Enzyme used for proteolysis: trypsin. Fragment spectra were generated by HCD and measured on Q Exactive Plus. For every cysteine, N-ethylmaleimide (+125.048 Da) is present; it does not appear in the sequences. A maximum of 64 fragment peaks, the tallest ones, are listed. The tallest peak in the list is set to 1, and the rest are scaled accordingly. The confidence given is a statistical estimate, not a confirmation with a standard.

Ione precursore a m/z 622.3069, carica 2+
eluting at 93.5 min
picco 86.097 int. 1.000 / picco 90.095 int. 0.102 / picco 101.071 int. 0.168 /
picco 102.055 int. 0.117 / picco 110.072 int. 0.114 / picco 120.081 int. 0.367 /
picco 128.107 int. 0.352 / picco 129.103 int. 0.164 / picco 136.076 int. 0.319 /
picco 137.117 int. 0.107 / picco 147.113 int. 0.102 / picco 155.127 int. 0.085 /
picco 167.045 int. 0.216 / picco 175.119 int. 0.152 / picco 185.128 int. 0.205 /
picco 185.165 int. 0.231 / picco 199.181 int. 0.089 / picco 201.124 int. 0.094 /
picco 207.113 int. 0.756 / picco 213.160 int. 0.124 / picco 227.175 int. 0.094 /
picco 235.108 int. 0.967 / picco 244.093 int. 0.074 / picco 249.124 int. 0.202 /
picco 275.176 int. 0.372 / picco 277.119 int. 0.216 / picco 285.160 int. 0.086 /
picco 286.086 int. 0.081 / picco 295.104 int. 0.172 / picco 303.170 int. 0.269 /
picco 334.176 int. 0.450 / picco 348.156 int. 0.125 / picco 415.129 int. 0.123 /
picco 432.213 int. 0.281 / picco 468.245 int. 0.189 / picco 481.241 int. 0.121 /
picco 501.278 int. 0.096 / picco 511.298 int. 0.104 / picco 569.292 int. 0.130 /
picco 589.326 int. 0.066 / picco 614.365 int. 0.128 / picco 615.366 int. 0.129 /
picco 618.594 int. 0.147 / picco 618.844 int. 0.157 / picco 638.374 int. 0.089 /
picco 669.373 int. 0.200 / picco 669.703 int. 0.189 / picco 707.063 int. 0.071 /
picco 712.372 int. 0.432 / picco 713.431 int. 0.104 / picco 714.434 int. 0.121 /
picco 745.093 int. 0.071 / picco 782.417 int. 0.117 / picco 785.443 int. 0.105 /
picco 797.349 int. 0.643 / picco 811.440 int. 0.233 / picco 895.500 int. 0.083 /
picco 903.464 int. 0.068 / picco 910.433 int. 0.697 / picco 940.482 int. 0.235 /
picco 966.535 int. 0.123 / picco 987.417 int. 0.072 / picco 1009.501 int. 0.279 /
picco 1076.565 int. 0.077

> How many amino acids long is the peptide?
10 amino acid residues.

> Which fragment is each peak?
Imm-L/I = 86.097; Imm-E = 102.055; Imm-F = 120.081; y1 = 185.128; VI-CO internal = 185.165; a2 = 207.113; VI internal = 213.160; b2 = 235.108; b3 = 334.176; y4 = 468.245; y5 = 569.292; y6 = 797.349; y7 = 910.433; y8 = 1009.501

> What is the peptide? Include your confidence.
SFVICTPGER[+10.0083]
Match probability: 0.99

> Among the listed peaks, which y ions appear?
y1, y4, y5, y6, y7 and y8.

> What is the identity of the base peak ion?
The ion observed at m/z 86.097 is Imm-L/I. It represents the immonium ion of leucine or isoleucine.